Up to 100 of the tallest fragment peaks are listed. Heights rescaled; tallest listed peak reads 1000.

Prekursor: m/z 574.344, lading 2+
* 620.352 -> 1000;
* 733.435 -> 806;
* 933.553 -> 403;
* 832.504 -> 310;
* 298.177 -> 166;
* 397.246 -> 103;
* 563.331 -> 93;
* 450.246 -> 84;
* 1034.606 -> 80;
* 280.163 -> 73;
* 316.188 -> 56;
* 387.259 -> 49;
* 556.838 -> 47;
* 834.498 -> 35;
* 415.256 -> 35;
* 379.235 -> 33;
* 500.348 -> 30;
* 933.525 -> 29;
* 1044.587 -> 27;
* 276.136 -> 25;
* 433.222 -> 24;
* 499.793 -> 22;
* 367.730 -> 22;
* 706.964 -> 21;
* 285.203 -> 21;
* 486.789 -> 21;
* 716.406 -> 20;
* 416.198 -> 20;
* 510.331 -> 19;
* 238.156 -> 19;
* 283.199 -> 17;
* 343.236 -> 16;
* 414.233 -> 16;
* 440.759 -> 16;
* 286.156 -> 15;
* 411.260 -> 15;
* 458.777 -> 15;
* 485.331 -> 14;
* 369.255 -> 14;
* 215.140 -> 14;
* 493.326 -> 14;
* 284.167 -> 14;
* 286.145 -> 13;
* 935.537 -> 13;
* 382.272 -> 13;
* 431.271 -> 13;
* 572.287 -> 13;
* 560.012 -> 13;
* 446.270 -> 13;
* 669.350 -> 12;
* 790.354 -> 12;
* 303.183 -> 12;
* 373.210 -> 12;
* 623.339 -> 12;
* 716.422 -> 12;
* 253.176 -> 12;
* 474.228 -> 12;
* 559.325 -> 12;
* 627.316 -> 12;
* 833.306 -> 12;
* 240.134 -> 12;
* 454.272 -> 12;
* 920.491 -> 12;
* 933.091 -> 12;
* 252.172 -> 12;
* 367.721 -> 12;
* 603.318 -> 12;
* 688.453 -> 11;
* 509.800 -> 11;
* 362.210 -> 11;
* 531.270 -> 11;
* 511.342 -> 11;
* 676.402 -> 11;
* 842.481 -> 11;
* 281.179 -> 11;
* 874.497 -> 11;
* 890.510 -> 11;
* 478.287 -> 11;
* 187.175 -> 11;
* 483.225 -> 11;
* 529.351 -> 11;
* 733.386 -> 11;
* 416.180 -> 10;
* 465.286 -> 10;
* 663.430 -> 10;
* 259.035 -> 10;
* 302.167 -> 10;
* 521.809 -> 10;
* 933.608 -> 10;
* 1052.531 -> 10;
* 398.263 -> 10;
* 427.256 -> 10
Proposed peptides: {"LTTVLGIFQR": "50%", "ITTVLGIFQR": "50%"}
Mass alone cannot separate the I and L versions.
Identified fragments for the leading candidate: 215.140 = b2, 276.136 = internal-FQ, 298.177 = b3-H2O, 302.167 = y5-NH3^2, 316.188 = b3, 387.259 = a4, 397.246 = b4-H2O, 415.256 = b4, 433.222 = y3-NH3, 450.246 = y3, 510.331 = b5-H2O, 563.331 = y4, 620.352 = y5, 716.406 = y6-NH3, 733.435 = y6, 832.504 = y7, 933.553 = y8, 1034.606 = y9

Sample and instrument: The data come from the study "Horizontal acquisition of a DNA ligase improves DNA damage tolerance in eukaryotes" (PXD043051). The sample material stems from Adineta vaga. Sample details: material: whole animal soluble protein extract. Digestion enzyme: trypsin. Spectra were acquired on timsTOF Pro.